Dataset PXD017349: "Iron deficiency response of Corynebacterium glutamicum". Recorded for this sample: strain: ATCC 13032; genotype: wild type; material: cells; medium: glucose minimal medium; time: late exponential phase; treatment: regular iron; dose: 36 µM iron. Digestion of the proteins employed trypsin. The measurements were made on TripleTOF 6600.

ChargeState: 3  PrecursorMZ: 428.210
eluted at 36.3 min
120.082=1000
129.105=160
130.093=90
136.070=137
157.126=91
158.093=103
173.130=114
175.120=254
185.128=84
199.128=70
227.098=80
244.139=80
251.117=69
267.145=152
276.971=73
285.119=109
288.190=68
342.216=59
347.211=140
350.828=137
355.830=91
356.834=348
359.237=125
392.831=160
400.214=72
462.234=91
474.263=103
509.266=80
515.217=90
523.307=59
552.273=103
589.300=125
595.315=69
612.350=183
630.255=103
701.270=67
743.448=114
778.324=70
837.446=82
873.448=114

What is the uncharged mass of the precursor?
1281.608 Da. Working: subtract the proton mass 1.00728 from the m/z, then multiply by 3.

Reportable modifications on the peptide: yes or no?
Modifications to report: none.

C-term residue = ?
R, arginine.

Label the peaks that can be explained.
120.082 → Imm-F
158.093 → y1-NH3
175.120 → y1
267.145 → a2
342.216 → y3-NH3
359.237 → y3
474.263 → y4
515.217 → int DQRD
873.448 → y7

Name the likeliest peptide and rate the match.
FFDQRDDALR, probability 0.99

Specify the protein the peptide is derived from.
Mycothiol S-conjugate amidase (mca, Q8NRQ7), residues 228 to 237.

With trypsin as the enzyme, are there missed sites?
1, on the C-terminal side of R5.

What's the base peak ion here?
m/z 120.082 is due to Imm-F, that is, the immonium ion of phenylalanine.

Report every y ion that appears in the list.
y1, y3, y4 and y7.